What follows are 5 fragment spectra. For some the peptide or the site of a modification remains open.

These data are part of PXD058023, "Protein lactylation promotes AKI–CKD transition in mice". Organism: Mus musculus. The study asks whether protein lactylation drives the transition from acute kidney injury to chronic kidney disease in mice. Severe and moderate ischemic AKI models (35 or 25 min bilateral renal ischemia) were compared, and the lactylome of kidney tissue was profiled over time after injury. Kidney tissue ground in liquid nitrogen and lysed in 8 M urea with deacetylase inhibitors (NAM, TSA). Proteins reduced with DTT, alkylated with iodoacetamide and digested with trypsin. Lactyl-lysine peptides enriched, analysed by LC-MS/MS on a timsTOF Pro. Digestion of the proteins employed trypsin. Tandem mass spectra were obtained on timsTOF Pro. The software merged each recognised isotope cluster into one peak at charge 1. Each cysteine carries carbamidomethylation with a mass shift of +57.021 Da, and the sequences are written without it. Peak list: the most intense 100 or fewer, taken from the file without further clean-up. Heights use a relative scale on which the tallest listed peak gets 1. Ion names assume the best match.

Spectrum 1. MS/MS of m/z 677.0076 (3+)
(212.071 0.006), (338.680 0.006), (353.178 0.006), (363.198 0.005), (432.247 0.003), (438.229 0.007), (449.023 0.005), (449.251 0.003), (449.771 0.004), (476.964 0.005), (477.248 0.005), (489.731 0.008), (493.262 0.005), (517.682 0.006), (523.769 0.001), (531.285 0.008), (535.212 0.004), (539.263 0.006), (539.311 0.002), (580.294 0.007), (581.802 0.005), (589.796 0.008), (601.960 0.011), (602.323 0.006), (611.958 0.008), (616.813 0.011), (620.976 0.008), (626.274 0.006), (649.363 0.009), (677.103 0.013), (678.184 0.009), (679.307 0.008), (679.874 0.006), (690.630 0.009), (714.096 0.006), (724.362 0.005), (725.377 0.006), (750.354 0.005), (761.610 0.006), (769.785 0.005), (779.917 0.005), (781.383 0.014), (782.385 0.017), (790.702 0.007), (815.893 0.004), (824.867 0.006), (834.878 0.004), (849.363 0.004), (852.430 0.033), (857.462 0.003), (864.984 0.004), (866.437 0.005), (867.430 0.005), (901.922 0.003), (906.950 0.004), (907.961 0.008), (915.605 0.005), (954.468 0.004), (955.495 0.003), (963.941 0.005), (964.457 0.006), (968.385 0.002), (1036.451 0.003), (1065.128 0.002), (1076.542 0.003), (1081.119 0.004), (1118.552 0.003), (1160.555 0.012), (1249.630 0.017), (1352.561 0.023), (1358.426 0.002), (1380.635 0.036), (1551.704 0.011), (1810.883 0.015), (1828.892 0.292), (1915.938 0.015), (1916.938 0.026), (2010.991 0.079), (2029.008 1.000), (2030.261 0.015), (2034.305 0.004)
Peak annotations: y_6 at 724.362 | y_7 at 781.383 | y_8 at 852.430 | y_9(2+) at 477.248 | y_13 at 1380.635 | y_15(2+) at 866.437 | y_16 at 1828.892 | y_17 at 1915.938 | b_5 at 649.363 | b_7(2+) at 438.229 | b_9 at 1076.542 | b_14 at 1551.704 | y_14-H2O(2+) at 750.354 | y_16-H2O at 1810.883 | b_7-H2O at 857.462 | b_10-NH3 at 1160.555 | b_10-H2O(2+) at 580.294 | p at 2029.008 | int(PK(hib)H) at 449.251 | y_17 M+1 at 1916.938
Match: LSPK(hib)HPESNTAGMDIFAK
How sure: 35%

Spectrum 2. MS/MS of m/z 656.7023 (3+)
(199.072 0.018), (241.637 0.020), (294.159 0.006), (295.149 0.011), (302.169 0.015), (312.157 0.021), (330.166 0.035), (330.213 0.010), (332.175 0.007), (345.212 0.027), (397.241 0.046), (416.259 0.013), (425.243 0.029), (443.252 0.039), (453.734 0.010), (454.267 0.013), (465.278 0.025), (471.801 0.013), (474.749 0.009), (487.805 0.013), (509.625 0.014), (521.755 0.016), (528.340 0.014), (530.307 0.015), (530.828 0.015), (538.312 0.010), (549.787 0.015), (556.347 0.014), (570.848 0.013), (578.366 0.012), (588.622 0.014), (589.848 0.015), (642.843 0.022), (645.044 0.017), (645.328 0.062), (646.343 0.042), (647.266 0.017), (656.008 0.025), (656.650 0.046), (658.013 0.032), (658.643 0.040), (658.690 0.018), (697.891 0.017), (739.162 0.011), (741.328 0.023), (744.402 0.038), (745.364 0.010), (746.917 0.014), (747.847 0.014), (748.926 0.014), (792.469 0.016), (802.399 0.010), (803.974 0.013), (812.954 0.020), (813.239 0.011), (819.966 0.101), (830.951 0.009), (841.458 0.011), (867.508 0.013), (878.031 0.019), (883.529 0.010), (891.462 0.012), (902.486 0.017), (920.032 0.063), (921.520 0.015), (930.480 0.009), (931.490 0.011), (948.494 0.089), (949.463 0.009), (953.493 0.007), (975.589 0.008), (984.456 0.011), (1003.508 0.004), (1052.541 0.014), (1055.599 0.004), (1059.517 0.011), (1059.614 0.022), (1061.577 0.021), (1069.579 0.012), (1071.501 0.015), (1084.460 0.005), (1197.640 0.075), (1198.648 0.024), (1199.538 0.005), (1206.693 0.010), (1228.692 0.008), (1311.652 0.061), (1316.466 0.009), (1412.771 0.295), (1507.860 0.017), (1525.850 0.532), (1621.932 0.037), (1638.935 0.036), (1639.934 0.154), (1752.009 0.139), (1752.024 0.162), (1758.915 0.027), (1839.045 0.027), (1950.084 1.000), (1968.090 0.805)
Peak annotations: y_3 at 345.212 | y_4(2+) at 241.637 | y_5 at 645.328 | y_6 at 744.402 | y_7 at 891.462 | y_8 at 948.494 | y_8(2+) at 474.749 | y_9 at 1061.577 | y_11 at 1412.771 | y_12 at 1525.850 | y_13 at 1638.935 | y_13(2+) at 819.966 | y_14 at 1752.024 | y_15 at 1839.045 | y_15(2+) at 920.032 | b_3 at 330.166 | b_4 at 443.252 | b_7(2+) at 454.267 | y_8-H2O at 930.480 | y_11-H2O(2+) at 697.891 | y_12-H2O at 1507.860 | y_13-NH3 at 1621.932 | y_14-H2O(2+) at 867.508 | b_2-H2O at 199.072 | b_3-H2O at 312.157 | b_4-H2O at 425.243 | b_9-H2O at 1059.614 | b_9-H2O(2+) at 530.307 | b_10-H2O at 1206.693 | b_15-H2O(2+) at 902.486 | a_3 at 302.169 | p at 1968.090 | int(LLK(hib)H) at 578.366
Match: ESLLLK(hib)HIGFVYHPTK
How sure: 65%

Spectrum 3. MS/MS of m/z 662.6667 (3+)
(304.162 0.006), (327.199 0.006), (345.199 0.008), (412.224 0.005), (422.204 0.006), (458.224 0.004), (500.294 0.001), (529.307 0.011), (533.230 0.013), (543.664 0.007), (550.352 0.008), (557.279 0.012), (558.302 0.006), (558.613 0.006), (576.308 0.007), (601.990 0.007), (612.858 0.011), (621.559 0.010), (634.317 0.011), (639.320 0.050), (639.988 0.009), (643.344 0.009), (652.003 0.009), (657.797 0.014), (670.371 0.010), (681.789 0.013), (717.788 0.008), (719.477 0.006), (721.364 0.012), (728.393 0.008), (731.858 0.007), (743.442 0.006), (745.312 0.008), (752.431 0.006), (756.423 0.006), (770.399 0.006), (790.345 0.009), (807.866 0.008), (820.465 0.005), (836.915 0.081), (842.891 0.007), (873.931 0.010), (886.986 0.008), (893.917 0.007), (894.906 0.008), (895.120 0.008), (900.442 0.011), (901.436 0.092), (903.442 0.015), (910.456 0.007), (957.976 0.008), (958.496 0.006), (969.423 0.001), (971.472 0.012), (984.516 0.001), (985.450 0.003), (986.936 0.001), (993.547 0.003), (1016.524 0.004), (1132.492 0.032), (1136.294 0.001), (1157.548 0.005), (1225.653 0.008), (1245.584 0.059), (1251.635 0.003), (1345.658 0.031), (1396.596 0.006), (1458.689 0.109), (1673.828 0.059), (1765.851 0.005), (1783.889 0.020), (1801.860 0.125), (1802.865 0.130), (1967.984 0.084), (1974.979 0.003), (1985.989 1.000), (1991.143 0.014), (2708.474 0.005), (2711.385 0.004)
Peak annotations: y_2 at 304.162 | y_4 at 533.230 | y_9 at 1132.492 | y_10 at 1245.584 | y_12 at 1458.689 | y_13(2+) at 836.915 | y_14 at 1801.860 | y_14(2+) at 901.436 | y_15(2+) at 957.976 | b_10 at 1225.653 | p at 1985.989 | int(NVL) at 327.199 | int(EK(hib)N) at 458.224 | y_14 M+1 at 1802.865
Match: AIEK(hib)NVLFSHLDDNER
How sure: 40%

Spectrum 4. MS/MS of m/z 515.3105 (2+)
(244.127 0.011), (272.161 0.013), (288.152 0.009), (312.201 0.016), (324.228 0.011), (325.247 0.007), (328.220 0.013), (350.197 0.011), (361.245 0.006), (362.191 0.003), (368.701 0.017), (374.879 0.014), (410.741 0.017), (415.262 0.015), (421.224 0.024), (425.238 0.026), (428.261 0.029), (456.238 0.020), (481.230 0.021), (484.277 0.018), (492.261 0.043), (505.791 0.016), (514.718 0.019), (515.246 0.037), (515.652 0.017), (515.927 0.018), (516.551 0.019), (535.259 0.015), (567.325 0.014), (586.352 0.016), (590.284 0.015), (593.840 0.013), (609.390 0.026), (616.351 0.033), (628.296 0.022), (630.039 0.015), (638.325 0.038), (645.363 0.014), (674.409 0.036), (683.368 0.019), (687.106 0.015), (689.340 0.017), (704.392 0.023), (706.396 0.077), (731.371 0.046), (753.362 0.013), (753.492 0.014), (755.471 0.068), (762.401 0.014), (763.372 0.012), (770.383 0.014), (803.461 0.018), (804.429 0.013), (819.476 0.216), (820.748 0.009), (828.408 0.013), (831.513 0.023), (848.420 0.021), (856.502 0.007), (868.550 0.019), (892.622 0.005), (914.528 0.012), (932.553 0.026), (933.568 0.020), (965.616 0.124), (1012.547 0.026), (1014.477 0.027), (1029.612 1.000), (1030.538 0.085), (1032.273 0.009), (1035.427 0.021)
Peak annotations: y_3 at 421.224 | y_4 at 492.261 | y_5 at 706.396 | y_6 at 819.476 | y_7 at 932.553 | b_3 at 324.228 | b_5 at 609.390 | b_7(2+) at 428.261 | p at 1029.612
Match: PLLK(hib)AVM(ox)R
How sure: 90%

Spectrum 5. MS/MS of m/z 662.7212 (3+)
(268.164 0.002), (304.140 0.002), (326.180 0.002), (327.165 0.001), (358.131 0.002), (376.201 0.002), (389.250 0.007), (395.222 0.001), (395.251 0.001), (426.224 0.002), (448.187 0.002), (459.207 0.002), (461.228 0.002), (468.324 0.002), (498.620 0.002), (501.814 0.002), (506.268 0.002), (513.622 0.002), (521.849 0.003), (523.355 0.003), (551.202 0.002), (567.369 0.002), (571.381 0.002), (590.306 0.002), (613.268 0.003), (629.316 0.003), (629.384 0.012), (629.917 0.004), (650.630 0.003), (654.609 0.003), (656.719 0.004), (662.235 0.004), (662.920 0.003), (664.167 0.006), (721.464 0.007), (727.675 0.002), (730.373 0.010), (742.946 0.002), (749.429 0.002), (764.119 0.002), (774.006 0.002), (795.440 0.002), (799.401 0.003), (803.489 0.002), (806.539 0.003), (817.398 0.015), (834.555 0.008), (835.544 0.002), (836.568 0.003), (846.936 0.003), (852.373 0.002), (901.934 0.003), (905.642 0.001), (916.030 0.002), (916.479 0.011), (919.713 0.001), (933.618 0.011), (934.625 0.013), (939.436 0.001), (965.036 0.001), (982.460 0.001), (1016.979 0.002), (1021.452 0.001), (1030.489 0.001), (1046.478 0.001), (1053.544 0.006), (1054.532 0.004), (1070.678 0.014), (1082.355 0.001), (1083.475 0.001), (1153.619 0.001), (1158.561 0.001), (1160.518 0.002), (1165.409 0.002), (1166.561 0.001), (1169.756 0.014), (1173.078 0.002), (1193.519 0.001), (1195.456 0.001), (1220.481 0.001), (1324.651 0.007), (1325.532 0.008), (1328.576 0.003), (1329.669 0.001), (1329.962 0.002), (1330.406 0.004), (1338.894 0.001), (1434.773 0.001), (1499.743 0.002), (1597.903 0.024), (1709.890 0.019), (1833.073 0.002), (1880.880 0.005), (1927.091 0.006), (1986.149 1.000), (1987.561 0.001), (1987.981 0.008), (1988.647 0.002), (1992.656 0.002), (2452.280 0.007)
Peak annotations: y_2 at 389.250 | y_5 at 730.373 | y_6 at 817.398 | y_7 at 916.479 | y_8 at 1053.544 | b_6 at 721.464 | b_7 at 834.555 | b_8 at 933.618 | b_9 at 1070.678 | b_10 at 1169.756 | b_14 at 1597.903 | y_6-H2O at 799.401 | p-H2O(3+) at 656.719 | p at 1986.149
Match: RPLILQLVHVSPEDK(hib)R
How sure: 35%